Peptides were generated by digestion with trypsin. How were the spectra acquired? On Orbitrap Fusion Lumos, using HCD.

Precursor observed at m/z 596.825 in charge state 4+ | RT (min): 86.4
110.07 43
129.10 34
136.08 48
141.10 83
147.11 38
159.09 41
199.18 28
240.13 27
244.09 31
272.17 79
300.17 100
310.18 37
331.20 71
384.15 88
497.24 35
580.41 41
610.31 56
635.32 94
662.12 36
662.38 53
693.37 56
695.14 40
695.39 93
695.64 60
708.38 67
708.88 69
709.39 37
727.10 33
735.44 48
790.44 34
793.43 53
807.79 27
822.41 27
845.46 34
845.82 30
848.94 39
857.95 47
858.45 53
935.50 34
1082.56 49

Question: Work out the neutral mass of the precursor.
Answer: 2383.271 Da, calculated as (m/z − 1.00728) × 4.

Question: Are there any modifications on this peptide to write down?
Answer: No, there is none to report.

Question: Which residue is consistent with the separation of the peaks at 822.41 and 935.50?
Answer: The residue matching the gap of 113.09 is leucine or isoleucine (L/I), residue mass 113.08.

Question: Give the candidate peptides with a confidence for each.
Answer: IWIGTVEGLPVHFIEPQHPSK
P(correct): 0.99

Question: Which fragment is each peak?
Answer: b2 300.17 | a2 272.17 | y3 331.20 | y12 2+ iso1 708.88 | y12 2+ 708.38 | y6 693.37 | y10 2+ 610.31 | y15 2+ iso1 858.45 | y14 2+ 793.43 | y9 1082.56 | y15 2+ 857.95 | H immonium 110.07 | W immonium 159.09 | y15-H2O 2+ 848.94 | y1 147.11 | y8 935.50 | y1-H2O 129.10 | y7 822.41

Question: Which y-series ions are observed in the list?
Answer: y1, y3, y6, y7, y8, y9, y10, y12, y14 and y15.